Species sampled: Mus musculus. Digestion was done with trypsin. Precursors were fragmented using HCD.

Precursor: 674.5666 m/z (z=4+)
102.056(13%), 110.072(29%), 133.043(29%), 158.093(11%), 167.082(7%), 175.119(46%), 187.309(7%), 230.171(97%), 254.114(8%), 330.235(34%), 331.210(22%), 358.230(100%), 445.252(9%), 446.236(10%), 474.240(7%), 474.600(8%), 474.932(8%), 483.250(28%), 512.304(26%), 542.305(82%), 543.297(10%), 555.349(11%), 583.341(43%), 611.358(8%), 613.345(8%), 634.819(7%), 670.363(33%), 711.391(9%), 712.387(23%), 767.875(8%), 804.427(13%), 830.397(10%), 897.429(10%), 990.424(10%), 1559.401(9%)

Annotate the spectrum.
{"175.119": "y1 +R", "331.210": "y3 +GV", "445.252": "y4 +N", "542.305": "y5 +P", "613.345": "y6 +A", "670.363": "y7 +G", "830.397": "y8 +C[+57.0215]", "990.424": "y9 +C[+57.0215]", "358.230": "b1 +[+229.1629]-Q", "512.304": "b3 +PG", "583.341": "b4 +A", "712.387": "b5 +E", "158.093": "y1-NH3", "711.391": "b10-H3PO4(2+)", "804.427": "b12-H3PO4(2+)", "330.235": "a1", "555.349": "a4", "102.056": "imm. E", "133.043": "imm. C(cam)", "230.171": "tag ion"}

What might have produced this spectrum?
[+229.1629]-QPGAEDS[+79.9663]PAK[+229.1629]ADC[+57.0215]C[+57.0215]GAPNGVR (prob. 99%)